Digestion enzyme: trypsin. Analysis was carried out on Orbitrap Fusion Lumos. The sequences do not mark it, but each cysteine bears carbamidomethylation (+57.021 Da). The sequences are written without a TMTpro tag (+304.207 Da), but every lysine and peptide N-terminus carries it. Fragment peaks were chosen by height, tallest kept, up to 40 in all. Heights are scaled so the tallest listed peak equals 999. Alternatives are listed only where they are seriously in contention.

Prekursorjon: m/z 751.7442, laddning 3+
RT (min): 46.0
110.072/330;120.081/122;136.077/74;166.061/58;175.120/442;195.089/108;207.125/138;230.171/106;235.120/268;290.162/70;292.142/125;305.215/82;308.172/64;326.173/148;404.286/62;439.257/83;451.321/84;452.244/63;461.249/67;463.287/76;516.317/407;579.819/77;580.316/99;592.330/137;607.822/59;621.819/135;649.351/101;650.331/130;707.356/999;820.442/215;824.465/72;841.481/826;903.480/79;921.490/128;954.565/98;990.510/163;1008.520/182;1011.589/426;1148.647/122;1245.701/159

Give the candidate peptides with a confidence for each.
GTEDITSPHGIPLDLLDR [very strong]

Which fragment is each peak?
110.07 immonium H
175.12 y1
195.09 internal HG
207.13 internal PH-CO
235.12 internal PH
292.14 internal PHG
305.22 cleaved tag
308.17 internal HGI
326.17 internal PLD
439.26 internal IPLD
463.29 b2
516.32 y4
592.33 b3
621.82 b9^2+
650.33 b10^2+
707.36 b4
820.44 b5
841.48 y7
903.48 b6-H2O
921.49 b6
954.57 y8
990.51 b7-H2O
1008.52 b7
1011.59 y9
1148.65 y10
1245.70 y11

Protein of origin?
RuvB-like 1 (Ruvbl1, P60122), residues 340 to 357.

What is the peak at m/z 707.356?
The m/z 707.356 peak is b4, meaning the first 4 residues (GTED), charge 1+.

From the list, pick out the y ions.
y1, y4, y7, y8, y9, y10 and y11.

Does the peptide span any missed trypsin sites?
No.